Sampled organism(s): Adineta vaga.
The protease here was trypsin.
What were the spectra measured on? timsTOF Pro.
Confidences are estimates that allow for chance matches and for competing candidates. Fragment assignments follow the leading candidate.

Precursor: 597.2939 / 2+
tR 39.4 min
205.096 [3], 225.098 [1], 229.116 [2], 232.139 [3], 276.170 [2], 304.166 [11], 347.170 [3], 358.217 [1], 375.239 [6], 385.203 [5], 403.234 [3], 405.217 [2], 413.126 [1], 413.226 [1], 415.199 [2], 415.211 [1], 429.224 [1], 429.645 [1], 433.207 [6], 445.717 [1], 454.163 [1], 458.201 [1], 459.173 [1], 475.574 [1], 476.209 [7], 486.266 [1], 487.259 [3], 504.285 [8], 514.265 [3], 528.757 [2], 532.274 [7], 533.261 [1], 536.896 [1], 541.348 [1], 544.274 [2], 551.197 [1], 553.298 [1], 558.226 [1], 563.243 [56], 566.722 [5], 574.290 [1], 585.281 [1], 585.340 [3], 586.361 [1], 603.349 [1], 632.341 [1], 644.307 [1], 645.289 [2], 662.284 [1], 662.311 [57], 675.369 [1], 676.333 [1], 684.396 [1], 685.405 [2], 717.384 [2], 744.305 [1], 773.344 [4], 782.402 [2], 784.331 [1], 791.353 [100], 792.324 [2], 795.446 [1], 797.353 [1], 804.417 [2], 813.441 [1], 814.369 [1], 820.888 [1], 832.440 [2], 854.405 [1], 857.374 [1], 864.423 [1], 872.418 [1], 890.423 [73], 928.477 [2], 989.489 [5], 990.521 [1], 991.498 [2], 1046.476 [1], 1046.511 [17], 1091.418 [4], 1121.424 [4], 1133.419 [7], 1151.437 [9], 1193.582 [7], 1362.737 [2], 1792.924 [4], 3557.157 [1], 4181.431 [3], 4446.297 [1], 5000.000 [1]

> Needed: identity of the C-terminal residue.
Arginine (R)

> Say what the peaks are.
b2 205.096, internal VE 229.116, y2 232.139, a3 276.170, b3 304.166, y3 347.170, a4 375.239, b4 403.234, y8++ 445.717, y4-H2O 458.201, y4 476.209, a5 504.285, b5-H2O 514.265, b5 532.274, y5 563.243, y6-H2O 644.307, y6-NH3 645.289, y6 662.311, y7-H2O 773.344, y7 791.353, y8-H2O 872.418, y8 890.423, y9 989.489, y10 1046.511, precursor 1193.582

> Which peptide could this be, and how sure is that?
1. FGVVEVSEDGR, probability 0.99

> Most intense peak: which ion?
The ion at m/z 791.353 is y7, corresponding to the last 7 residues (EVSEDGR), charge 1+.